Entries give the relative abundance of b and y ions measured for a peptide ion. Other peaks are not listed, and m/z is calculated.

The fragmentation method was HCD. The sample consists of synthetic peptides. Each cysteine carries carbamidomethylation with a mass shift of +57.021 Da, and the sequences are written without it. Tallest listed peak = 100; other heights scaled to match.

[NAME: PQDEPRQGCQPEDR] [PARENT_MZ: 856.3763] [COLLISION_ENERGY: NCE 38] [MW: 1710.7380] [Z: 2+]
# m/z	norm. int.	assignment
175.119	56	y_1
226.119	14	b_2
290.146	23	y_2
341.146	19	b_3
470.188	13	b_4
516.241	12	y_4
621.786	100	y_10^2
686.307	34	y_11^2
723.342	9	b_6
861.352	15	y_7
1068.453	11	b_9
1196.511	10	b_10
1422.607	12	b_12
1537.634	15	b_13

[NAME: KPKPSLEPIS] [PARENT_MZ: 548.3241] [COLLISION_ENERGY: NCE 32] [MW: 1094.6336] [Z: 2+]
# m/z	norm. int.	assignment
106.050	2	y_1
219.134	2	y_2
226.155	10	b_2
316.187	26	y_3
354.250	5	b_3
390.734	8	b_7^2
439.261	100	b_8^2
495.803	18	b_9^2
651.419	10	b_6
780.461	71	b_7
967.546	3	y_9
990.598	5	b_9

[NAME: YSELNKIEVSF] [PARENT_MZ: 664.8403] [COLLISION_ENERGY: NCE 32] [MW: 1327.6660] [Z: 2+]
# m/z	norm. int.	assignment
166.086	82	y_1
251.103	26	b_2
253.118	100	y_2
352.187	4	y_3
380.145	17	b_3
489.251	4	b_8^2
493.229	7	b_4
582.301	1	b_10^2
594.313	1	y_5
607.272	8	b_5
722.408	7	y_6
735.367	11	b_6
836.451	12	y_7
848.451	19	b_7
949.535	10	y_8
977.494	38	b_8
1076.562	10	b_9
1078.578	6	y_9
1163.594	3	b_10
1165.610	5	y_10

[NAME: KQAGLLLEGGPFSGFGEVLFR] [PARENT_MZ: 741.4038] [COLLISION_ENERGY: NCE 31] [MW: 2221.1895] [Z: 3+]
# m/z	norm. int.	assignment
175.119	15	y_1
218.139	3	y_3^2
257.161	3	b_2
322.187	17	y_2
328.198	4	b_3
362.739	2	b_7^2
385.219	2	b_4
427.261	3	b_8^2
434.240	2	y_7^2
435.271	20	y_3
455.771	2	b_9^2
484.282	4	b_10^2
498.303	18	b_5
532.809	1	b_11^2
534.340	26	y_4
611.388	33	b_6
628.327	20	y_11^2
649.859	2	b_13^2
656.838	3	y_12^2
663.382	16	y_5
678.370	1	b_14^2
685.349	1	y_13^2
720.404	84	y_6
724.472	24	b_7
751.904	1	b_15^2
853.514	14	b_8
867.472	38	y_7
910.536	7	b_9
924.494	100	y_8
967.557	47	b_10
1011.526	86	y_9
1158.594	23	y_10
1211.678	6	b_12
1255.647	17	y_11
1298.710	2	b_13
1312.668	4	y_12
1355.732	5	b_14
1369.690	11	y_13
1498.733	3	y_14

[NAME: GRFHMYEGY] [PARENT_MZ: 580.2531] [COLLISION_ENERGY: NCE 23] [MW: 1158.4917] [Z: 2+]
# m/z	norm. int.	assignment
182.081	14	y_1
214.130	3	b_2
239.103	16	y_2
315.152	7	b_5^2
361.198	2	b_3
368.145	9	y_3
396.684	18	b_6^2
461.205	100	b_7^2
489.716	66	b_8^2
498.257	25	b_4
531.209	11	y_4
629.298	32	b_5
662.249	6	y_5
792.361	22	b_6
799.308	2	y_6
921.404	13	b_7
946.376	2	y_7
978.425	7	b_8

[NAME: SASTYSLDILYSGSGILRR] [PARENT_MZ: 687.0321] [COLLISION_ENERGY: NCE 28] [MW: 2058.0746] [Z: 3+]
# m/z	norm. int.	assignment
159.076	34	b_2
175.119	3	y_1
246.108	9	b_3
347.156	1	b_4
504.783	4	y_9^2
561.325	8	y_10^2
617.867	17	y_11^2
675.380	28	y_12^2
731.922	25	y_13^2
775.438	100	y_14^2
856.970	79	y_15^2
907.494	40	y_16^2
942.989	4	b_18^2
951.010	91	y_17^2
986.529	1	y_18^2

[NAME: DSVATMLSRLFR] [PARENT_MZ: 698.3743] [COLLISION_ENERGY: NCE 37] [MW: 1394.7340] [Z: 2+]
# m/z	norm. int.	assignment
175.119	29	y_1
203.066	10	b_2
302.135	11	b_3
322.187	3	y_2
373.172	3	b_4
435.271	5	y_3
461.768	3	y_7^2
512.292	4	y_8^2
547.811	9	y_9^2
597.345	3	y_10^2
640.861	100	y_11^2
678.405	3	y_5
791.489	3	y_6
922.529	3	y_7
961.477	2	b_9
1023.577	5	y_8
1074.561	2	b_10
1094.614	7	y_9
1221.630	4	b_11

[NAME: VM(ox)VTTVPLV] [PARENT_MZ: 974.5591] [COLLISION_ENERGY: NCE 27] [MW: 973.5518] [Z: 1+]
# m/z	norm. int.	assignment
247.111	30	b_2
328.223	52	y_3
346.180	50	b_3
427.292	16	y_4
447.227	32	b_4
548.275	62	b_5
647.343	100	b_6
728.455	2	y_7
857.480	5	b_8

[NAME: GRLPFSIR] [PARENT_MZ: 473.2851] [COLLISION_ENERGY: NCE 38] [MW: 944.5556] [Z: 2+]
# m/z	norm. int.	assignment
175.119	65	y_1
214.130	31	b_2
288.203	5	y_2
310.182	36	y_5^2
327.214	15	b_3
329.687	4	b_6^2
375.235	11	y_3
424.267	2	b_4
444.774	4	y_7^2
522.303	20	y_4
571.335	14	b_5
619.356	100	y_5
658.367	40	b_6
732.440	38	y_6
771.451	5	b_7

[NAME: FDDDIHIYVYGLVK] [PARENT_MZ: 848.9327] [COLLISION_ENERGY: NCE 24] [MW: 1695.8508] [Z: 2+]
# m/z	norm. int.	assignment
147.113	39	y_1
246.181	38	y_2
263.103	9	b_2
359.265	5	y_3
378.130	6	b_3
416.287	23	y_4
493.157	47	b_4
546.316	47	y_9^2
579.350	29	y_5
602.858	30	y_10^2
606.241	23	b_5
660.372	20	y_11^2
669.804	11	b_11^2
678.419	14	y_6
717.885	86	y_12^2
726.346	6	b_12^2
743.299	67	b_6
775.398	10	y_13^2
841.482	100	y_7
856.384	68	b_7
954.566	65	y_8
1019.447	24	b_8
1091.625	85	y_9
1118.515	21	b_9
1204.709	8	y_10
1281.579	14	b_10
1338.600	31	b_11
1451.684	33	b_12
1550.753	19	b_13

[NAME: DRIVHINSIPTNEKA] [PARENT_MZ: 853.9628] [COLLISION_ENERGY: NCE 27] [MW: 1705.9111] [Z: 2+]
# m/z	norm. int.	assignment
218.150	18	y_2
347.193	7	y_3
385.219	3	b_3
461.235	8	y_4
468.257	4	b_8^2
484.288	11	b_4
524.799	5	b_9^2
562.283	6	y_5
621.347	10	b_5
659.336	85	y_6
680.870	5	b_12^2
734.431	11	b_6
745.392	22	b_13^2
772.420	4	y_7
796.449	24	y_14^2
809.439	37	b_14^2
848.474	8	b_7
935.506	6	b_8
973.495	5	y_9
1048.590	100	b_9
1223.638	4	y_11